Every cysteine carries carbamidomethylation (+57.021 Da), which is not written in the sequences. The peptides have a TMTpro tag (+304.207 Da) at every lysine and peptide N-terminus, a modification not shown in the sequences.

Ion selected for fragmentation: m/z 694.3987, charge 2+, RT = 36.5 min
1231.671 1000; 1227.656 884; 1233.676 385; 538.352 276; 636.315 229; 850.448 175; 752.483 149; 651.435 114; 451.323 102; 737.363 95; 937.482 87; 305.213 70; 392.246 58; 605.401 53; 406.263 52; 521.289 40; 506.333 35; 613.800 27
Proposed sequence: SEDTISK (confidence 0.50) / SEDTLSK (confidence 0.50)
The sequence fits with Ile and with Leu.
Assigned peaks under the best match: 538.352 = y2+ | 636.315 = b3+ | 850.448 = b5+ | 752.483 = y4+ | 651.435 = y3+ | 451.323 = y1+ | 737.363 = b4+ | 937.482 = b6+ | 305.213 = tag ion | 392.246 = b1+ | 521.289 = b2+

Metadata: organism=Homo sapiens. Conditions of this sample: run type: fraction series; extract: whole proteome (no phospho-enrichment); tmt channels: vehicle (DMSO) or ALK inhibitor (AL1), monoculture or coculture with fibroblasts, 4 replicates each; fraction: 09. The proteins underwent trypsin digestion. Data acquired on Q Exactive.